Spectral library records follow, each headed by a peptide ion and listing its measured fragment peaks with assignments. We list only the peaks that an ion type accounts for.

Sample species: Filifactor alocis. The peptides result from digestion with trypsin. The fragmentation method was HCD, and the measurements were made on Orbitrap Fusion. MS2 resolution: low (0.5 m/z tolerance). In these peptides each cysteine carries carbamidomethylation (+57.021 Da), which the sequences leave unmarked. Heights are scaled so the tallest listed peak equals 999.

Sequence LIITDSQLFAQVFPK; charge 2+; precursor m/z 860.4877
[147.1,119] = y1
[199.1,999] = a2
[227.2,985] = b2
[244.1,572] = y2
[340.2,162] = b3
[391.2,396] = y3
[441.3,131] = b4
[490.2,145] = y4
[556.1,108] = b5
[618.2,209] = y5
[689.3,224] = y6
[738.5,90] = y13-H2O^2+
[836.4,585] = y7
[837.5,253] = y7 iso1
[884.4,116] = b8
[949.5,428] = y8
[950.5,140] = y8 iso1
[1077.5,148] = y9
[1164.5,383] = y10
[1165.5,224] = y10 iso1
[1279.5,582] = y11
[1280.5,306] = y11 iso1
[1380.6,571] = y12
[1381.6,519] = y12 iso1
[1493.7,307] = y13
[1494.6,196] = y13 iso1
Match confidence: 0.99

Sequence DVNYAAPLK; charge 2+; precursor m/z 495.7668
[147.0,78] = y1
[187.0,999] = a2
[215.1,197] = b2
[250.1,89] = y5^2+
[260.1,27] = y2
[329.1,94] = b3
[357.2,405] = y3
[358.1,67] = y3 iso1
[428.3,203] = y4
[429.3,41] = y4 iso1
[464.2,35] = a4
[482.3,33] = y5-NH3
[499.4,259] = y5
[500.3,48] = y5 iso1
[662.3,171] = y6
[663.3,77] = y6 iso1
[759.4,133] = y7-NH3
[760.5,41] = y7-NH3 iso1
[776.3,340] = y7
[777.4,132] = y7 iso1
Match confidence: 0.99

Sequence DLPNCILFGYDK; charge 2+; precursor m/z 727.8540
[147.1,77] = y1
[201.1,388] = a2
[262.1,92] = y2
[372.1,105] = y6^2+
[482.2,98] = y4
[556.5,83] = y9-H2O^2+
[613.9,999] = y10^2+
[629.2,152] = y5
[670.4,59] = y11^2+
[742.3,372] = y6
[855.4,106] = y7
[1015.3,188] = y8
[1016.4,76] = y8 iso1
[1129.4,125] = y9
[1130.6,72] = y9 iso1
[1226.5,191] = y10
[1227.5,98] = y10 iso1
Match confidence: 0.99

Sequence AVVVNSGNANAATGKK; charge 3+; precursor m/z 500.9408
[143.1,730] = a2
[171.1,999] = b2
[270.1,224] = b3
[433.3,90] = y4
[483.2,80] = b5
[504.2,107] = y5
[509.8,246] = y11^2+
[566.9,703] = y12^2+
[575.4,107] = y6
[616.4,484] = y13^2+
[657.3,119] = y14-NH3^2+ or y14-H2O^2+
[665.9,389] = y14^2+
[689.4,149] = y7
[760.4,136] = y8
[874.5,154] = y9
[875.4,80] = y9 iso1
[931.4,235] = y10
[932.4,95] = y10 iso1
[1018.5,228] = y11
[1019.5,123] = y11 iso1
[1115.5,99] = y12-NH3
[1132.5,314] = y12
[1133.5,161] = y12 iso1
Match confidence: 0.99

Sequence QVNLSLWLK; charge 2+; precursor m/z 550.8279
[147.0,570] = y1
[158.9,262] = imm W
[200.1,591] = a2
[211.1,303] = b2-NH3
[228.2,208] = b2
[243.1,184] = y2-NH3
[260.2,573] = y2
[325.1,416] = b3-NH3
[446.3,459] = y3
[541.9,999] = precursor-H2O^2+
[559.3,327] = y4
[637.4,243] = b6-H2O
[646.4,786] = y5
[647.3,434] = y5 iso1
[759.5,390] = y6
[760.4,217] = y6 iso1
[823.4,228] = b7-H2O
[873.4,580] = y7
[874.4,419] = y7 iso1
Match confidence: 0.99